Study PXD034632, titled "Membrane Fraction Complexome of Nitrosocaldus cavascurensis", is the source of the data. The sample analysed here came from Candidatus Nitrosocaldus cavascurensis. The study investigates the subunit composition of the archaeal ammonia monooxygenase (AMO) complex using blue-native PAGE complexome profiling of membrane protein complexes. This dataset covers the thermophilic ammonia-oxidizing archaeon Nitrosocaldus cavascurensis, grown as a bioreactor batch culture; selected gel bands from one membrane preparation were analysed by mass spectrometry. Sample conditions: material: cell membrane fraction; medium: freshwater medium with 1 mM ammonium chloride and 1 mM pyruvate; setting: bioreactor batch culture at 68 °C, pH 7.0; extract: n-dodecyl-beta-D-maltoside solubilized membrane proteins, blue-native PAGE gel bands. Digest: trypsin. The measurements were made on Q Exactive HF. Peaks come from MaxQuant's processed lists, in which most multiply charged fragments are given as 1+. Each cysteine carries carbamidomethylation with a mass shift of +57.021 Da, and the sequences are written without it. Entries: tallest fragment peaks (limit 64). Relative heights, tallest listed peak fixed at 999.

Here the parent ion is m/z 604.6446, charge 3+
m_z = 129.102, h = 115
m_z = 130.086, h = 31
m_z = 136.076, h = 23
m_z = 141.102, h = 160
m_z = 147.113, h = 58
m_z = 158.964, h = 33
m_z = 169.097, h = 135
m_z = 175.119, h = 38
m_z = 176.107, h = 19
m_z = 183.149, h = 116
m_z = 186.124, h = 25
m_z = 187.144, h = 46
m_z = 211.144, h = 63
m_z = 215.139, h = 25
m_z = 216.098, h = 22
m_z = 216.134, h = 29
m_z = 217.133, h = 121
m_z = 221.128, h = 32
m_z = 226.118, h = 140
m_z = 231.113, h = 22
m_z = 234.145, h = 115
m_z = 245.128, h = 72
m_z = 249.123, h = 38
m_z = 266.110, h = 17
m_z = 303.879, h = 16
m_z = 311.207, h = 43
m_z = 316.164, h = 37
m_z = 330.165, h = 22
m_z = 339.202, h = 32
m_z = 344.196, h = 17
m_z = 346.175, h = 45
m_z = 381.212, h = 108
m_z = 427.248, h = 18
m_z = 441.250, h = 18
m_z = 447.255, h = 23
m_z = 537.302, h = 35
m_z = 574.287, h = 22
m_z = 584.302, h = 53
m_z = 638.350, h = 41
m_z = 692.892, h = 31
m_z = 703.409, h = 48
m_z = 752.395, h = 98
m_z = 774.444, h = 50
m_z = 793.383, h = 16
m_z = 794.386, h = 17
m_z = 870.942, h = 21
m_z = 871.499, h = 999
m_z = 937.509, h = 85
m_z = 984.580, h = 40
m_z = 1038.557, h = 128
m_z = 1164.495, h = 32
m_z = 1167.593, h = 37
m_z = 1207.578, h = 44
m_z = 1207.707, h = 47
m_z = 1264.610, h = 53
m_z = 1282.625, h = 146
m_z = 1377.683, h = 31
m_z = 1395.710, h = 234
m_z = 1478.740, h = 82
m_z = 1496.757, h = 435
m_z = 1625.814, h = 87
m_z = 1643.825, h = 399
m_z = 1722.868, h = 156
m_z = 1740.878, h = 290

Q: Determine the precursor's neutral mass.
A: Applying (m/z − 1.00728) × 3 yields 1810.912 Da.

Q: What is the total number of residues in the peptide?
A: Number of residues: 17.

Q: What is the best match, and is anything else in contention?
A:
1. APFTLDETGKNTGVFSK - high

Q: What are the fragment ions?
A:
- y14, 1496.757
- y15, 1643.825
- y16, 1740.878
- y13, 1395.710
- a2, 141.102
- y16-H2O, 1722.868
- y12, 1282.625
- b2, 169.097
- y10, 1038.557
- int PF-CO, 217.133
- y1-H2O, 129.102
- y2, 234.145
- y3, 381.212
- y7, 752.395
- y15-H2O, 1625.814
- y9, 937.509
- y14-H2O, 1478.740
- int PF, 245.128
- y1, 147.113
- y11++, 584.302
- y12-H2O, 1264.610
- int TL-CO, 187.144
- int PFT, 346.175
- y6, 638.350
- int FT, 249.123
- y11, 1167.593
- b3, 316.164
- y5, 537.302
- int FT-CO, 221.128
- y1-NH3, 130.086
- y2-H2O, 216.134
- int GK, 186.124
- int TL, 215.139
- int NT, 216.098
- int FT-H2O, 231.113
- int PFTLD, 574.287
- int TLD, 330.165
- y16++, 870.942

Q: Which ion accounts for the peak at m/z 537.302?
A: That peak, m/z 537.302, is y5: the last 5 residues (GVFSK), charge 1+.

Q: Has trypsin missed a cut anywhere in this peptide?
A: Missed cleavage count: 1; located after K10.

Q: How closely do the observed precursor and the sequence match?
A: The calculated value is m/z 604.6440, and the resulting error is +1.0 ppm.